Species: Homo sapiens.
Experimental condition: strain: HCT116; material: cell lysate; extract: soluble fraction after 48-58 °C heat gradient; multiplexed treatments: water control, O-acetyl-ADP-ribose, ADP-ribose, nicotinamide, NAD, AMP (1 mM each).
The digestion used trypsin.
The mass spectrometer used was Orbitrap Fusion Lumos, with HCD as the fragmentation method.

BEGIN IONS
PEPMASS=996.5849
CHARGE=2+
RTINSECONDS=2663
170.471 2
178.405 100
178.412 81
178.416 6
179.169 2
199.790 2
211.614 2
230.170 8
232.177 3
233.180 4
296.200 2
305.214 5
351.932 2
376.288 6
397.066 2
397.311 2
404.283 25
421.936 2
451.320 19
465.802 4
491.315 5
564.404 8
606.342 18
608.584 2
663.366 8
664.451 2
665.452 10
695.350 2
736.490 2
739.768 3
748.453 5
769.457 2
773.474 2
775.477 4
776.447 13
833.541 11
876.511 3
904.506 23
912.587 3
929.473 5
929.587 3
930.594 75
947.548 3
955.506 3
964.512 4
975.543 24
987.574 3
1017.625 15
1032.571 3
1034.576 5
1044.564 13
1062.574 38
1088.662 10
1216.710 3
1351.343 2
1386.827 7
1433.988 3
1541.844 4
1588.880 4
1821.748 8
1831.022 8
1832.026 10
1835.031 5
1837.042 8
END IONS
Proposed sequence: [+304.2071]-VSDGLQASPPATLK[+304.2071] [0.99]
Modified residues: a TMTpro tag on the N-terminus and a TMTpro tag on K14; Molecular formula: C76[13C]14H152N18[15N]4O27; Share of listed intensity explained: 55%; Bonds covered: 13 of 13; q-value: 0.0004; Order not shown by the fragments: none
Labelled peaks:
451.32,y1+
564.40,y2+
665.45,y3+
736.49,y4+
833.54,y5+
930.59,y6+
1017.63,y7+
1088.66,y8+
1386.83,y11+
1588.88,y13+
404.28,b1+
491.32,b2+
606.34,b3+
663.37,b4+
776.45,b5+
904.51,b6+
975.54,b7+
1062.57,b8+
1541.84,b13+
912.59,y6-H2O+
1044.56,b8-H2O+
376.29,a1+
748.45,a5+
876.51,a6+
947.55,a7+
1034.58,a8+
987.57,p-H2O++
305.21,tag ion